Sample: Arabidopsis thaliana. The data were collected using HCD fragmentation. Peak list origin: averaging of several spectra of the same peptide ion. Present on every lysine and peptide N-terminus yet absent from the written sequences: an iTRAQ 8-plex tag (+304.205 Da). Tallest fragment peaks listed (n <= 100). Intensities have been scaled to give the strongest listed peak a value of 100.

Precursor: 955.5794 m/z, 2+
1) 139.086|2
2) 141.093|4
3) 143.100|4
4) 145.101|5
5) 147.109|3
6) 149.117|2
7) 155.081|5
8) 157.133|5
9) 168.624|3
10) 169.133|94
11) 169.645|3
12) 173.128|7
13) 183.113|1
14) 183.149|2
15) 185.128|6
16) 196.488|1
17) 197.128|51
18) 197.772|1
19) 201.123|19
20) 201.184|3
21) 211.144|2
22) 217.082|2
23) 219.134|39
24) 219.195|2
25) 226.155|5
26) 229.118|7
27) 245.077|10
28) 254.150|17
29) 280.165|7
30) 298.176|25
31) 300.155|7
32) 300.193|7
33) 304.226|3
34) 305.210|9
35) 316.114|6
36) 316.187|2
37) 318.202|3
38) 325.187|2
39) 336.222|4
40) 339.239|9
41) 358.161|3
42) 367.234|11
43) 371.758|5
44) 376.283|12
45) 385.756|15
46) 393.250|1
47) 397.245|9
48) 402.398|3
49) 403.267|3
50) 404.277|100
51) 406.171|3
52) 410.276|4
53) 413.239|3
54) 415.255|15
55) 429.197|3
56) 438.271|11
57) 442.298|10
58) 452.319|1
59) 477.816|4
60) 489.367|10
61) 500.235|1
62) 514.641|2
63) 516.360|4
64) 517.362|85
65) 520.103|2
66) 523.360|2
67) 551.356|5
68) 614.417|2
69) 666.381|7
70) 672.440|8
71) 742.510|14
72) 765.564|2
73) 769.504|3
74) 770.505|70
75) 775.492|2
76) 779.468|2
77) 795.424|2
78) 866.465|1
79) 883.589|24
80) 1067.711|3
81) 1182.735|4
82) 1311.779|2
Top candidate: VLPGVIALDEAIPVTV (0.99)
Mods: only the fixed ones
Molecular formula: C82[13C]7H152N19[15N]O25
Matched intensity: 82%
Bonds covered: 11 of 15
From protein: Phosphoglycerate kinase 1, chloroplastic (PGK1, Q9LD57)
Residues: 466-481
Taxon: Arabidopsis thaliana
Fragment annotation:
| m/z | ion |
|---|---|
| 404.277 | b1 |
| 169.133 | int PV-CO |
| 517.362 | b2 |
| 770.505 | b5 |
| 197.128 | int PV |
| 219.134 | y2 |
| 298.176 | int PVT |
| 883.589 | b6 |
| 201.123 | y2-H2O |
| 254.150 | int PGV |
| 415.255 | y4 |
| 742.510 | a5 |
| 376.283 | a1 |
| 367.234 | int LPGV |
| 438.271 | int PGVIA |
| 489.367 | a2 |
| 245.077 | int DE |
| 397.245 | y4-H2O |
| 305.210 | whole tag |
| 229.118 | int LD |
| 280.165 | int PVT-H2O |
| 300.155 | int ALD |
| 300.193 | y3-H2O |
| 185.128 | int IA |
| 316.114 | int DEA |
| 157.133 | int IA-CO |
| 551.356 | int PGVIAL |
| 155.081 | int PG |
| 1182.735 | b9 |
| 413.239 | int IALD |
| 358.161 | int LDE |
| 429.197 | int ALDE |
| 318.202 | y3 |
| 1067.711 | b8 |
| 211.144 | int LP |
| 217.082 | int DE-CO |
| 1311.779 | b10 |
| 614.417 | b3 |
| 183.149 | int LP-CO |